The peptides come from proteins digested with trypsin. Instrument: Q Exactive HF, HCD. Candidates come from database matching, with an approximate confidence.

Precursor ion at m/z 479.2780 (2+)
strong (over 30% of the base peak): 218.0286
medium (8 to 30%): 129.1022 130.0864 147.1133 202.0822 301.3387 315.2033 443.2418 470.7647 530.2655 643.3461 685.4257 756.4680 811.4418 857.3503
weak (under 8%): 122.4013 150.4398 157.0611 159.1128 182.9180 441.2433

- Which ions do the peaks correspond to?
  147.1133 (y1); 756.4680 (y7); 129.1022 (y1-H2O); 130.0864 (y1-NH3); 202.0822 (b2); 315.2033 (y3); 811.4418 (b8); 530.2655 (b5); 685.4257 (y6); 643.3461 (b6); 470.7647 (precursor-NH3++)

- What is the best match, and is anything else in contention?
  - SNATRIPAK (confident, 99%)

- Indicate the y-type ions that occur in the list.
  y1, y3, y6 and y7.